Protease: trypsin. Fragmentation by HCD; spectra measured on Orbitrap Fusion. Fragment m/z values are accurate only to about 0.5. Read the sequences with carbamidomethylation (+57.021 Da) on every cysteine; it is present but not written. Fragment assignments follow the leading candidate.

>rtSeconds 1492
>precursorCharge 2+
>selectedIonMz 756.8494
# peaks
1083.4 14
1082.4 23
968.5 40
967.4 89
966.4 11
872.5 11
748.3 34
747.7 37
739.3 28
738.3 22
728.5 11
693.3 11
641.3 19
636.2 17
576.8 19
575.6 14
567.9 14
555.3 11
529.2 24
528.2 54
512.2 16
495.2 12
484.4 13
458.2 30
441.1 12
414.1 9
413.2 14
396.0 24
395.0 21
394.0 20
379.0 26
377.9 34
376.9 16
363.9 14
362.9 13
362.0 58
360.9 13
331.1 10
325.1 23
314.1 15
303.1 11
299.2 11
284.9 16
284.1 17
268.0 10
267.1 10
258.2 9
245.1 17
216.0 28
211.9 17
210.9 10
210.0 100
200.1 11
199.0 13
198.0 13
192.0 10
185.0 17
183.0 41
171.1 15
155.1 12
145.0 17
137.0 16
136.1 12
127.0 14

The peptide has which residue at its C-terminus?
K = lysine.

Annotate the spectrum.
- 155.1: y1
- 284.1: y2
- 528.2: y4
- 641.3: y5
- 967.4: y8
- 484.4: y8++
- 216.0: b2
- 303.1: b3
- 137.0: y1-H2O
- 267.1: y2-NH3
- 198.0: b2-H2O
- 199.0: b2-NH3
- 413.2: y3 or b4-H2O
- 1082.4: y9 or b10-H2O
- 747.7: p-H2O++
- 968.5: y8 13C

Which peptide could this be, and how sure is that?
QSSQDPTQLDEEK[+8.0142]
Match probability: 0.99
Alternatives: -

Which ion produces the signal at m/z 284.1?
The m/z 284.1 peak is y2, meaning the last 2 residues (EK), charge 1+.